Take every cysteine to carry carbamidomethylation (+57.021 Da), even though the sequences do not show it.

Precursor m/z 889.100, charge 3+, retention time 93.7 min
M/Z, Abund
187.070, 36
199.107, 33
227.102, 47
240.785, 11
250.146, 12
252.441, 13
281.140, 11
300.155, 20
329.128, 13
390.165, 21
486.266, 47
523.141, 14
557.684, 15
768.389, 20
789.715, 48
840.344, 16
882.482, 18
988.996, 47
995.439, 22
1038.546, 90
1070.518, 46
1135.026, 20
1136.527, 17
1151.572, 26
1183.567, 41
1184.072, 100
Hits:
#1 DALPEYSTFDVNM[Oxidation]KPVVQEPNQK [0.90]
Modified residues: oxidation on M13 | Calculated mass: 2664.2741 Da | Intensity explained: 71% | Bonds covered: 7 of 22 | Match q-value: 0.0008 | Protein: Large ribosomal subunit protein bL19m (MRPL19, P49406) | Location: 192-214 | Observed mass: 2664.278 Da
Annotation: 187.070 is b2 | 199.107 is int PE-CO | 227.102 is int PE | 300.155 is b3 | 390.165 is int PEY | 486.266 is y4 | 988.996 is y17++ | 1038.546 is y9 | 1070.518 is y18++ | 1135.026 is y19++ | 1151.572 is y20-CH4SO++ | 1183.567 is y20++ | 1184.072 is y20++ M+1

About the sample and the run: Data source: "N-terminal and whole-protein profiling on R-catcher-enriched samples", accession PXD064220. Species sampled: Homo sapiens. The study purifies N-terminally arginylated proteins and their interacting partners from human cell lines (HMEC and T-47D) using the R-catcher affinity reagent. The enriched proteins are profiled by N-terminomics and whole-protein proteomics. These runs are the whole-protein (global) analysis, split into high-pH reversed-phase fractions across four samples. Sample conditions: material: cell line lysate, R-catcher-enriched proteins; treatment: R-catcher pull-down (N-terminal arginylation binder); extract: whole-protein tryptic digest, high-pH RPLC fractionated; fraction: high-pH fraction 02. The sample was digested using trypsin. Spectra were recorded on Q Exactive using HCD fragmentation.